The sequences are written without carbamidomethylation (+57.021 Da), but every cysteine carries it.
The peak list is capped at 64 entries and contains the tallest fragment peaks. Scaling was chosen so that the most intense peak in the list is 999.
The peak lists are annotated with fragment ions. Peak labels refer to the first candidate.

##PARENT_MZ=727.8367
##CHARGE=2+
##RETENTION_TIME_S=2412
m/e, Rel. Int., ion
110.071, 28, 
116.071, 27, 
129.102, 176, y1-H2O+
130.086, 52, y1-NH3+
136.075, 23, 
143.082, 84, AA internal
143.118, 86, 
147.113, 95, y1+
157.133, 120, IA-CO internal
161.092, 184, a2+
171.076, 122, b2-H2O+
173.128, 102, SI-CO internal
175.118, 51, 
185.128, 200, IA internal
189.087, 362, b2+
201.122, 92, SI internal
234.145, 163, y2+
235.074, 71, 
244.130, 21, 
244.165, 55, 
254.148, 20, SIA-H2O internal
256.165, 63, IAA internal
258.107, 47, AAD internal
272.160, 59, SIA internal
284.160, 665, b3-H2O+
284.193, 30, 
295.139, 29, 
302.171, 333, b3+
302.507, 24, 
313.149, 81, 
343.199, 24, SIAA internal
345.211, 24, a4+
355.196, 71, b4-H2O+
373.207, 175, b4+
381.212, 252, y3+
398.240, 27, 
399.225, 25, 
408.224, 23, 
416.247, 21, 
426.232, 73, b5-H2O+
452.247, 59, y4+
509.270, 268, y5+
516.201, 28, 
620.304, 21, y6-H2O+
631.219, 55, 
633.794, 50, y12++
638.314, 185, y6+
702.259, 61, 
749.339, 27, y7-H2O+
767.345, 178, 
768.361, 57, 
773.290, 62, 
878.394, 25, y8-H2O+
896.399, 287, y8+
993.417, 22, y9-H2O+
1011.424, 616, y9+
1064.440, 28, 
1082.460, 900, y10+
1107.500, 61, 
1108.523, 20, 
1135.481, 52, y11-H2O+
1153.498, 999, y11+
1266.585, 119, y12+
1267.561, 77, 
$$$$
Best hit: TSIAADEEEGAFSK (confidence 99%)
Mods: none
Molecular formula: C61H95N15O26
Precursor mass error: +1.1 ppm
Matched intensity: 85%
Backbone bonds with an ion: 11 of 13
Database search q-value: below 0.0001
Residues the ladder does not order: T1-S2

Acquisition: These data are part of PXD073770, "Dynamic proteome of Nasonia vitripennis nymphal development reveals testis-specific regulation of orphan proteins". Species: Nasonia vitripennis. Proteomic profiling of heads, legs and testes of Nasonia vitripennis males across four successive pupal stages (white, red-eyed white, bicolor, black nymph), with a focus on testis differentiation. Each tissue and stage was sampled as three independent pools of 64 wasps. Protein cleavage by trypsin. Run on Q Exactive HF.